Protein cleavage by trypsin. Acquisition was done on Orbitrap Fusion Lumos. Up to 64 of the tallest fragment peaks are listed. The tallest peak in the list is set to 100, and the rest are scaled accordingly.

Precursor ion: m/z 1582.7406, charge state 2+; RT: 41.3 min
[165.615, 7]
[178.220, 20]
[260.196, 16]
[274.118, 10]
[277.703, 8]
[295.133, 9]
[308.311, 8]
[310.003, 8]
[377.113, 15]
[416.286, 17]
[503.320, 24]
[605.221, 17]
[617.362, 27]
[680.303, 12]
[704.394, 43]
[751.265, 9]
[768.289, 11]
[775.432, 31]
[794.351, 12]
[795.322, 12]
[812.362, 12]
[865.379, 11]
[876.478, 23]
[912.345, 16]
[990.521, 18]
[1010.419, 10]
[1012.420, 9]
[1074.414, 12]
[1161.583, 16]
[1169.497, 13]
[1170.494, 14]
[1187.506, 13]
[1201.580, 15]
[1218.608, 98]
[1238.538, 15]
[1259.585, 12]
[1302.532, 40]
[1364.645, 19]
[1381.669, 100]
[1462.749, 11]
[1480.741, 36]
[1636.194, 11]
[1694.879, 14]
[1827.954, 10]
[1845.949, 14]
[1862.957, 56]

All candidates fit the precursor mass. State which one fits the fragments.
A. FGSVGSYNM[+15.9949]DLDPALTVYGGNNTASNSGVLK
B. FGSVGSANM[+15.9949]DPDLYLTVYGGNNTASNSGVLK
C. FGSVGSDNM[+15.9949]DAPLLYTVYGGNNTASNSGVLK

A

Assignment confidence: high
Interpreted peaks:
260.20 → y2
274.12 → b3-H2O
377.11 → internal-NM[+15.9949]D
416.29 → y4
503.32 → y5
617.36 → y6
680.30 → b7-H2O
704.39 → y7
775.43 → y8
794.35 → b8-H2O
795.32 → b8-NH3
812.36 → b8
876.48 → y9
990.52 → y10
1010.42 → b10-CH4SO
1074.41 → b10
1161.58 → y12
1169.50 → b11-H2O
1170.49 → b11-H2O M+1
1187.51 → b11
1201.58 → y13-NH3
1218.61 → y13
1238.54 → b12-CH4SO
1302.53 → b12
1364.65 → y14-NH3
1381.67 → y14
1480.74 → y15
1694.88 → y17
1845.95 → y19-NH3
1862.96 → y19